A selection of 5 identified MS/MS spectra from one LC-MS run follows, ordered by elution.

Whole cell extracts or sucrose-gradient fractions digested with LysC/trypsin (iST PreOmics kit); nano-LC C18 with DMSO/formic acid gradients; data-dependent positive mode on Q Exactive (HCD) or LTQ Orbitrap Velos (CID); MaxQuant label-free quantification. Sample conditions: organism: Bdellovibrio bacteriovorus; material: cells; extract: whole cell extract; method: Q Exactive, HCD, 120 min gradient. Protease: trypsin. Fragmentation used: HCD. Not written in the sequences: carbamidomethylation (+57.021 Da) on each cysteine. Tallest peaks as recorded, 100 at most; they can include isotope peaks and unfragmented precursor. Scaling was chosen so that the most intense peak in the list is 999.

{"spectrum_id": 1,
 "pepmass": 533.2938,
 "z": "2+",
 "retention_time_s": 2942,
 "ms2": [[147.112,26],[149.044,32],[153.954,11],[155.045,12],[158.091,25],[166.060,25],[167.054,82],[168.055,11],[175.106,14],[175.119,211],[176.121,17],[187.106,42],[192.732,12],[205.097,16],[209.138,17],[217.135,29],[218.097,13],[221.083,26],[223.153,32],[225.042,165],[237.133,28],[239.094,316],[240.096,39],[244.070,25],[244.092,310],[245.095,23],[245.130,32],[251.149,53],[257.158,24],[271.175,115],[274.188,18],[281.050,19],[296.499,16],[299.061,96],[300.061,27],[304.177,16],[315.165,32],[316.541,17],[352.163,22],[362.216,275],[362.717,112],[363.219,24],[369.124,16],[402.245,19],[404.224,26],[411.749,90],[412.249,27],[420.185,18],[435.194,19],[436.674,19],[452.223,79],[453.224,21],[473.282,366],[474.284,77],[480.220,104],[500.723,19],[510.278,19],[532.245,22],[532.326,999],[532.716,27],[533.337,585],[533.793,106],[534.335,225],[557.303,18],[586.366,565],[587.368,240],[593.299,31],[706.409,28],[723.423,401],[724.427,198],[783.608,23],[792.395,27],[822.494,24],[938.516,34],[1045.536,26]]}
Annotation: 175.119 = y1 | 274.188 = y2 | 402.245 = y3 | 473.282 = y4 | 586.366 = y5 | 723.423 = y6 | 362.216 = y6++ | 822.494 = y7 | 411.749 = y7++ | 244.092 = b3 | 480.220 = b5 | 593.299 = b6 | 792.395 = b8 | 158.091 = y1-NH3 | 257.158 = y2-NH3 | 452.223 = a5 | 209.138 = internal VH-CO | 223.153 = internal HL-CO | 237.133 = internal VH | 251.149 = internal HL | 352.163 = internal DVH | 176.121 = y1 M+1 | 245.095 = b3 M+1 | 362.717 = y6++ M+1 | 363.219 = y6++ M+2 | 412.249 = y7++ M+1 | 453.224 = a5 M+1 | 474.284 = y4 M+1 | 587.368 = y5 M+1 | 724.427 = y6 M+1
Candidate peptides:
1. GADVHLAQVR, firm
Precursor mass error: +0.3 ppm
Source protein: Lipoprotein (Bd3118, Q6MIN5)
Organism: Bdellovibrio bacteriovorus
Neutral mass: 1064.573 Da
Order taken from the database: G1-D3

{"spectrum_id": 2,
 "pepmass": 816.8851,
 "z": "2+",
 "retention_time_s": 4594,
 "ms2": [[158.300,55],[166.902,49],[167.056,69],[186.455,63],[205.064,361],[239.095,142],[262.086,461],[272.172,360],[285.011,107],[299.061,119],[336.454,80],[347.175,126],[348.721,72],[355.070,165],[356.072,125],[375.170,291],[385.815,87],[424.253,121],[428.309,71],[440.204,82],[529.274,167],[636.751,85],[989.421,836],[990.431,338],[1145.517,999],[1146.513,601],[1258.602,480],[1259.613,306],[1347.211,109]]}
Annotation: 272.172 = y2 | 529.274 = y4 | 989.421 = y9 | 1145.517 = y11 | 1258.602 = y12 | 205.064 = b2 | 262.086 = b3 | 375.170 = b4 | 424.253 = b5-CH4SO | 347.175 = a4 | 990.431 = y9 M+1 | 1146.513 = y11 M+1 | 1259.613 = y12 M+1
Candidate peptides:
1. M[+15.9949]GGLLGVSNGSDQEPR, good
Precursor mass error: -1.0 ppm
Source protein: Probable cytosol aminopeptidase (pepA, Q6MH10)
Organism: Bdellovibrio bacteriovorus
Neutral mass: 1631.756 Da
Order taken from the database: M1-G2, G6-V7, S8-D12, Q13-E14, P15-R16

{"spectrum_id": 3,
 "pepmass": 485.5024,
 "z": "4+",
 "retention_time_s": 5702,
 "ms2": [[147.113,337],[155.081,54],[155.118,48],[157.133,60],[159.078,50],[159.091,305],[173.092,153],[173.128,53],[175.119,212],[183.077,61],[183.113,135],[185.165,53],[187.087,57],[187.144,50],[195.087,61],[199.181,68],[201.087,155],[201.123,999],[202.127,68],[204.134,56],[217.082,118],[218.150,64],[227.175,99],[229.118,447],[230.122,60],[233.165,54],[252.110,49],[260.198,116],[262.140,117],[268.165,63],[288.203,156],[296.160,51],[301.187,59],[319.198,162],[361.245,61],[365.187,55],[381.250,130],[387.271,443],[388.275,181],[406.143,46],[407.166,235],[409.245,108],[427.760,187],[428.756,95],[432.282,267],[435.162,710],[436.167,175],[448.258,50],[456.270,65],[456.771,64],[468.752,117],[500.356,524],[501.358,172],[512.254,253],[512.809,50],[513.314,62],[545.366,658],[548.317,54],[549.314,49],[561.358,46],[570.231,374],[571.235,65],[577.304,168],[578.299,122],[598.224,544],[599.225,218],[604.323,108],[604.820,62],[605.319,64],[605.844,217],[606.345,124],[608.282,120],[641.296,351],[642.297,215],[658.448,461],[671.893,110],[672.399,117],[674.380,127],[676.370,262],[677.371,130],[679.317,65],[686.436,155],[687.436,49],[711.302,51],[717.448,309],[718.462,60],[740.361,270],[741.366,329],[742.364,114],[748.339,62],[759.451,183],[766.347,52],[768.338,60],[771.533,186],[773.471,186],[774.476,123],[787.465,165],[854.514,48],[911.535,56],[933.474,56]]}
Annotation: 147.113 = y1 | 260.198 = y2 | 361.245 = y3 | 561.358 = y5 | 717.448 = y7 | 854.514 = y8 | 427.760 = y8++ | 911.535 = y9 | 456.270 = y9++ | 512.809 = y10++ | 605.844 = y12++ | 201.087 = b2 | 183.077 = b2-H2O | 435.162 = b4-H2O | 598.224 = b5-H2O | 768.338 = b7-H2O | 173.092 = a2 | 252.110 = internal GHG | 436.167 = b4-H2O M+1 | 456.771 = y9++ M+1 | 513.314 = y10++ M+1 | 599.225 = b5-H2O M+1 | 606.345 = y12++ M+1
Candidate peptides:
1. EADHYLGEIGHGVSLTIK, firm
Precursor mass error: -2.2 ppm
Neutral mass: 1937.980 Da
Order taken from the database: E1-A2, D3-L6, G7-E8, G12-V13, S14-L15
Probable second peptide in the scan: DLVEFM[+15.9949]AK, charge 2, m/z 484.74; its peaks: 218.150 = y2 | 229.118 = b2 | 365.187 = y3 | 512.254 = y4 | 641.296 = y5 | 740.361 = y6

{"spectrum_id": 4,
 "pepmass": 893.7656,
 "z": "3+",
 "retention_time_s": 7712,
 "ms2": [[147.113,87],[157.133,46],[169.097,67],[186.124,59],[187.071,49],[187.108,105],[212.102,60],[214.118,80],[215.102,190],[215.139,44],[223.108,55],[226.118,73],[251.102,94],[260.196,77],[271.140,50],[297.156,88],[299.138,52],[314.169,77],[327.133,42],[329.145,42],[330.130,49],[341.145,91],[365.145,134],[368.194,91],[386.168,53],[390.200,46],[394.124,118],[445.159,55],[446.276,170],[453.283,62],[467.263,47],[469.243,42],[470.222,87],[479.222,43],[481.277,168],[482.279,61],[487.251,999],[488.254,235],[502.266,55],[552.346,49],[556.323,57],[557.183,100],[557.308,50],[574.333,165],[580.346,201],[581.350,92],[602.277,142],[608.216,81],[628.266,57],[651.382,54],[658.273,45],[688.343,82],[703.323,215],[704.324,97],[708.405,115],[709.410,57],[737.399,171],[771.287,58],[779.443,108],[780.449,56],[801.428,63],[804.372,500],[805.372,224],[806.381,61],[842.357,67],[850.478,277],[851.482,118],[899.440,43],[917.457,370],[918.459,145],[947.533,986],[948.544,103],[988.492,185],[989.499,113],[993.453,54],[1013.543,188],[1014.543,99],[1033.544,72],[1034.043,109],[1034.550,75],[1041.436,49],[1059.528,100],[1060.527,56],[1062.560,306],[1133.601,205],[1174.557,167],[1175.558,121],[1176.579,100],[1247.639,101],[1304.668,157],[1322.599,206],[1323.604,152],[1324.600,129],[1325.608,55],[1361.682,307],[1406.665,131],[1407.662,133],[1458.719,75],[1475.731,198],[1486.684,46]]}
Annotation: 147.113 = y1 | 390.200 = y3 | 487.251 = y4 | 602.277 = y5 | 703.323 = y6 | 804.372 = y7 | 917.457 = y8 | 988.492 = y9 | 1059.528 = y10 | 1174.557 = y11 | 226.118 = b3 | 297.156 = b4 | 368.194 = b5 | 481.277 = b6 | 580.346 = b7 | 708.405 = b8 | 779.443 = b9 | 850.478 = b10 | 1013.543 = b11 | 1406.665 = b14 | 469.243 = y4-H2O | 470.222 = y4-NH3 | 899.440 = y8-H2O | 453.283 = a6 | 169.097 = internal PA | 187.071 = internal DA | 187.108 = internal DV-CO | 212.102 = internal PN | 214.118 = internal AAA | 215.102 = internal DV | 215.139 = internal LT | 271.140 = internal QAA | 299.138 = internal YY-CO | 327.133 = internal YY | 330.130 = internal DDV | 341.145 = internal PNE | 394.124 = internal YDD | 445.159 = internal DDVD | 557.183 = internal YYDD | 482.279 = b6 M+1 | 488.254 = y4 M+1 | 581.350 = b7 M+1 | 704.324 = y6 M+1 | 709.410 = b8 M+1 | 780.449 = b9 M+1 | 805.372 = y7 M+1 | 806.381 = y7 M+2 | 851.482 = b10 M+1 | 918.459 = y8 M+1 | 989.499 = y9 M+1 | 1014.543 = b11 M+1 | 1060.527 = y10 M+1 | 1175.558 = y11 M+1 | 1407.662 = b14 M+1
Candidate peptides:
1. GPAAALVQAAYYDDVDAALTTDPNEK, firm
Precursor mass error: +1.4 ppm
Source protein: PLD phosphodiesterase domain-containing protein (Bd3603, Q6MHE6)
Organism: Bdellovibrio bacteriovorus
Neutral mass: 2678.275 Da
Order taken from the database: G1-A3, Y12-D14, N24-E25

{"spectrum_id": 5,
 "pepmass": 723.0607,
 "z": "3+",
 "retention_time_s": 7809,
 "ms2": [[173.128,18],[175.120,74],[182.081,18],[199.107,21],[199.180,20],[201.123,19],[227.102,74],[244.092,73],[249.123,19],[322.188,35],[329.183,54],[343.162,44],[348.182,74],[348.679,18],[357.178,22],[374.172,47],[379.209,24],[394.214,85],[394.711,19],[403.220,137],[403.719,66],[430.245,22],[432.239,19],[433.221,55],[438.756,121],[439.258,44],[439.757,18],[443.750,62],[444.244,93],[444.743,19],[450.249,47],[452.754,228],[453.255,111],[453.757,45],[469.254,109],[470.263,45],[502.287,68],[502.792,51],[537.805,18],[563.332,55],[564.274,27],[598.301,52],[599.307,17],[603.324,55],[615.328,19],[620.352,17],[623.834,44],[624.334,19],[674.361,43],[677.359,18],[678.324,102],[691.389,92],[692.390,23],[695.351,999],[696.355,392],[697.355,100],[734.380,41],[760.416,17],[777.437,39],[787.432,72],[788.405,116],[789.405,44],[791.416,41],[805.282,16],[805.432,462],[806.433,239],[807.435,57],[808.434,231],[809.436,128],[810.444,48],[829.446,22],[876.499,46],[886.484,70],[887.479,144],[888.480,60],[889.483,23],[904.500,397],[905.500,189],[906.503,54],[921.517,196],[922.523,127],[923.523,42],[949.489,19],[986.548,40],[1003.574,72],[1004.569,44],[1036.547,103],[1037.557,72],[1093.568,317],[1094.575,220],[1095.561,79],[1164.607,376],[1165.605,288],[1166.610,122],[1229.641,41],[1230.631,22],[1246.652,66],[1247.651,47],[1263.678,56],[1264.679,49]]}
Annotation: 175.120 = y1 | 322.188 = y2 | 469.254 = y3 | 598.301 = y4 | 695.351 = y5 | 348.182 = y5++ | 808.434 = y6 | 921.517 = y7 | 1036.547 = y8 | 1093.568 = y9 | 1164.607 = y10 | 1263.678 = y11 | 379.209 = b3 | 450.249 = b4 | 563.332 = b5 | 620.352 = b6 | 691.389 = b7 | 805.432 = b8 | 403.220 = b8++ | 904.500 = b9 | 452.754 = b9++ | 1003.574 = b10 | 502.287 = b10++ | 537.805 = b11++ | 1246.652 = b13 | 623.834 = b13++ | 678.324 = y5-NH3 | 791.416 = y6-NH3 | 432.239 = b4-H2O | 433.221 = b4-NH3 | 603.324 = b6-NH3 | 674.361 = b7-NH3 | 787.432 = b8-H2O | 788.405 = b8-NH3 | 394.214 = b8-H2O++ | 394.711 = b8-NH3++ | 886.484 = b9-H2O | 887.479 = b9-NH3 | 443.750 = b9-H2O++ | 444.244 = b9-NH3++ | 986.548 = b10-NH3 | 1229.641 = b13-NH3 | 777.437 = a8 | 199.107 = internal PE-CO | 227.102 = internal PE | 244.092 = internal AGD | 343.162 = internal VAGD | 357.178 = internal AGDL | 374.172 = internal PEF | 439.258 = internal DLIP | 403.719 = b8++ M+1 | 444.743 = b9-NH3++ M+1 | 453.255 = b9++ M+1 | 453.757 = b9++ M+2 | 502.792 = b10++ M+1 | 599.307 = y4 M+1 | 624.334 = b13++ M+1 | 692.390 = b7 M+1 | 696.355 = y5 M+1 | 697.355 = y5 M+2 | 789.405 = b8-NH3 M+1 | 806.433 = b8 M+1 | 807.435 = b8 M+2 | 809.436 = y6 M+1 | 810.444 = y6 M+2 | 888.480 = b9-NH3 M+1 | 889.483 = b9-NH3 M+2 | 905.500 = b9 M+1 | 906.503 = b9 M+2 | 922.523 = y7 M+1 | 923.523 = y7 M+2 | 1004.569 = b10 M+1 | 1037.557 = y8 M+1 | 1094.575 = y9 M+1 | 1165.605 = y10 M+1 | 1166.610 = y10 M+2 | 1247.651 = b13 M+1 | 1264.679 = y11 M+1
Candidate peptides:
1. QLHALGANVVAGDLIPEFFR, firm
Precursor mass error: +0.8 ppm
Source protein: Methyltransferase type 11 domain-containing protein (B9G79_10485, A0A1Z3N949)
Organism: Bdellovibrio bacteriovorus
Neutral mass: 2166.160 Da
Order taken from the database: Q1-H3